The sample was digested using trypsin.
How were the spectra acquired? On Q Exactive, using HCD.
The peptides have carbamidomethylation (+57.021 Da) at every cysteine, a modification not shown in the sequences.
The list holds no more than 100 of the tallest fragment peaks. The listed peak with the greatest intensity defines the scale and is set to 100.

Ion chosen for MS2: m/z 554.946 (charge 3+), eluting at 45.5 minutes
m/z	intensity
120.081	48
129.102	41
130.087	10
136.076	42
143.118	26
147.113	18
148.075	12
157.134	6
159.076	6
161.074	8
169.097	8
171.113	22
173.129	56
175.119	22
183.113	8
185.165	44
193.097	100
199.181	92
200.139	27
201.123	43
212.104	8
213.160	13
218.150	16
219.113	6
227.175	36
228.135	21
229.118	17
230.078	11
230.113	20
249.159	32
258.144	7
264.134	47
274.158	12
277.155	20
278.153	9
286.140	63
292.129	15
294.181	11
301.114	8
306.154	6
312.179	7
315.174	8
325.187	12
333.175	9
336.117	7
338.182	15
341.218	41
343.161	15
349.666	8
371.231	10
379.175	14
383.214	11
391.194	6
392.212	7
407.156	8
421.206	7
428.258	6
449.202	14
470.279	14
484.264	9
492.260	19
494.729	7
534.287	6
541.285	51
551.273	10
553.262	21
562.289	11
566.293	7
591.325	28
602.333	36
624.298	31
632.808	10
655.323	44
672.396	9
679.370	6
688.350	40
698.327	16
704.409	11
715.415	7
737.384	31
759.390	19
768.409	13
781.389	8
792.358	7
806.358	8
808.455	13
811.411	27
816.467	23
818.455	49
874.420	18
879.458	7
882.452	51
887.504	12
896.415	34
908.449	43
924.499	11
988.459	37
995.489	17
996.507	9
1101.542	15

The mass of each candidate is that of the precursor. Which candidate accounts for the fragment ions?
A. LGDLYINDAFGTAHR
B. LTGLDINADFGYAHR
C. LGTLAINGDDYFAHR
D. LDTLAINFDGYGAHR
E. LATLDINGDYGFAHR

A
Totals of matched b and y ions: 16 for A, 3 for B, 4 for C, 4 for D and 3 for E.

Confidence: 99%
Annotation: 175.119 y1 +R | 312.179 y2 +H | 383.214 y3 +A | 484.264 y4 +T | 541.285 y5 +G | 688.350 y6 +F | 759.390 y7 +A | 874.420 y8 +D | 988.459 y9 +N | 494.729 y9^2 | 1101.542 y10 +I | 551.273 y10^2 | 632.808 y11^2 +Y | 171.113 b2 +LG | 286.140 b3 +D | 562.289 b5 +LY | 624.298 y11-NH3^2 | 143.118 a2 | 258.144 a3 | 212.104 internal-GTA-H2O | 230.113 internal-GTA | 301.114 internal-NDA | 343.161 internal-IND | 449.202 internal-GDLY | 120.081 imm. F | 136.076 imm. Y